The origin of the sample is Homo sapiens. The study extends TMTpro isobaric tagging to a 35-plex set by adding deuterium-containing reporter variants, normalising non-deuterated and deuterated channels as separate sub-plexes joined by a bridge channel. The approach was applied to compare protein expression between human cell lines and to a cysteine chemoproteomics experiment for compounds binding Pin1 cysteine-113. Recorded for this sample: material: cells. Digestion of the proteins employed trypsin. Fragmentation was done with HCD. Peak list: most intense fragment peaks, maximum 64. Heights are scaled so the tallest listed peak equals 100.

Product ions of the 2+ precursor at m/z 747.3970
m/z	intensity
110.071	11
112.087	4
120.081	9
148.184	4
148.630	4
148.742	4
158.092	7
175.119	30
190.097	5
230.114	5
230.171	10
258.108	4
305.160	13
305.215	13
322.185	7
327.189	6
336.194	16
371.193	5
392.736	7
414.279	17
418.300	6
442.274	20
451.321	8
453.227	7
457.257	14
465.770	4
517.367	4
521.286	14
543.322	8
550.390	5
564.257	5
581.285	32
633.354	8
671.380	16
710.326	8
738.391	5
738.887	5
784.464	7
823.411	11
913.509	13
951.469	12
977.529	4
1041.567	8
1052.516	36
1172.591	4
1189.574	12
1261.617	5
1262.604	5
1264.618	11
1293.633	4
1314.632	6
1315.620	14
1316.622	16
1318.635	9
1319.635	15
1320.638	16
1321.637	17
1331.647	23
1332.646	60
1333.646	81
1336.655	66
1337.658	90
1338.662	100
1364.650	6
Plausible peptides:
* [TMTpro]-HTQLEQMFR - 0.99
Modified residues: a TMTpro tag on the N-terminus
Mass error: +0.9 ppm
Explained intensity: 35%
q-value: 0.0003
Source protein: Ribosome maturation protein SBDS (SBDS, Q9Y3A5)
Position in protein: 101-109
Precursor neutral mass: 1492.779 Da
Assigned peaks:
110.07 immonium H
112.09 immonium R-NH3
120.08 immonium F
158.09 y1-NH3
175.12 y1
305.16 y2-NH3
305.22 cleaved tag
322.19 y2
371.19 int(QLE)
392.74 b4++
414.28 a1
442.27 b1
453.23 y3
457.26 b5++
521.29 b6++
543.32 b2
564.26 y4-NH3
581.29 y4
671.38 b3
710.33 y5
738.39 p-H2O++
738.89 p-NH3++
784.46 b4
823.41 y6
913.51 b5
951.47 y7
1041.57 b6
1052.52 y8
1172.59 b7